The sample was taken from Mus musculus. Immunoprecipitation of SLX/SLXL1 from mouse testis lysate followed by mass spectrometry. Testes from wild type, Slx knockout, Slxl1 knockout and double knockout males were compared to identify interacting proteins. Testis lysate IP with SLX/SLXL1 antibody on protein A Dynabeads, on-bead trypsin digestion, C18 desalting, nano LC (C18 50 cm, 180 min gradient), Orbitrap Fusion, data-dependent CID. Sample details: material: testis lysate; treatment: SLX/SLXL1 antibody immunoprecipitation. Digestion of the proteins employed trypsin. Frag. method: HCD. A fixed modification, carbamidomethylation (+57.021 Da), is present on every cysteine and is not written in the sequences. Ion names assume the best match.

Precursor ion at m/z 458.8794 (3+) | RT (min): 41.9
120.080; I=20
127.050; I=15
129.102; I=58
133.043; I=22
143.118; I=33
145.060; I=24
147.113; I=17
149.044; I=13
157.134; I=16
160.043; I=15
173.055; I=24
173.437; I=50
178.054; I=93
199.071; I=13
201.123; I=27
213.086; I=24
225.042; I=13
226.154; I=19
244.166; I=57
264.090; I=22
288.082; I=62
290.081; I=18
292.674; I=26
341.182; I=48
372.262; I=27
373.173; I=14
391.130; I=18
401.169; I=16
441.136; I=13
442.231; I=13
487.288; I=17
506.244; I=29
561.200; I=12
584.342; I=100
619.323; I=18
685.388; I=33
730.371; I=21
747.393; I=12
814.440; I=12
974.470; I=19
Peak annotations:
129.102 y1-H2O
133.043 imm. C(cam)
145.060 a2
147.113 y1
173.055 b2
213.086 internal PD
226.154 y2-H2O
244.166 y2
288.082 b3
290.081 internal CE
292.674 y5++
341.182 internal PDK
372.262 y3
373.173 a4
391.130 internal CET
401.169 b4
442.231 internal TPDK
487.288 y4
561.200 b5
584.342 y5
685.388 y6
814.440 y7
974.470 y8
Assignment: N(deam)GDICETPDKPK [0.98]
Chemical formula: C56H91N15O23S | Theoretical neutral mass: 1373.6133 Da | Precursor error: +2.2 ppm | Explained intensity: 62% | Bond coverage: 10 of 11 | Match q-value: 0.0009 | Observed mass: 1373.616 Da | Order taken from the database: N1-G2